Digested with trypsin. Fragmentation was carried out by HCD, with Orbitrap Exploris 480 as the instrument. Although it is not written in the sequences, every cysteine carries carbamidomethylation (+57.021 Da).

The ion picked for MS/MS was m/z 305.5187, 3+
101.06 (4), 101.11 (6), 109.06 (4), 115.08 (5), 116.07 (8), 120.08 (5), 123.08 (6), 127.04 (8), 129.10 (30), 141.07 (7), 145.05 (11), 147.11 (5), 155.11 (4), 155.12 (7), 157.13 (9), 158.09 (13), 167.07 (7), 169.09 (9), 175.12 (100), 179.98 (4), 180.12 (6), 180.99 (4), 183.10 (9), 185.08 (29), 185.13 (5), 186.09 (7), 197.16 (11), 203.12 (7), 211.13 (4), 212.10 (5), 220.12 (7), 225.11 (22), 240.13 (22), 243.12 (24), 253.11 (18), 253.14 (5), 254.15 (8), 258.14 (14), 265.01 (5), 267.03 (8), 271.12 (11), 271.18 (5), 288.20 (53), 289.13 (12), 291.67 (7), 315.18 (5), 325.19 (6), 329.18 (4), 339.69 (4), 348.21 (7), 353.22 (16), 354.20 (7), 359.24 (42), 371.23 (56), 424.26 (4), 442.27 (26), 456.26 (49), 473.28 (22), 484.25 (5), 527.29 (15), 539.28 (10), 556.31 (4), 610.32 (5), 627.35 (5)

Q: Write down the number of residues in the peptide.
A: 8 residues.

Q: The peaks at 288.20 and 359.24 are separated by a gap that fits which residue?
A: Difference 71.04, in line with alanine (A) (residue mass 71.04).

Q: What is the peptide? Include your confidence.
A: KELANAIR
Certainty: near certain

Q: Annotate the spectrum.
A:
101.11,a1
157.13,internal LA-CO
158.09,y1-NH3
175.12,y1
180.12,y3++
185.13,internal LA
186.09,internal AN
240.13,b2-H2O
258.14,b2
271.18,y2-NH3
288.20,y2
353.22,b3-H2O
354.20,b3-NH3
359.24,y3
371.23,b3
424.26,b4-H2O
442.27,b4
456.26,y4-NH3
473.28,y4
527.29,y5-NH3
539.28,b5-NH3
556.31,b5
610.32,b6-NH3
627.35,b6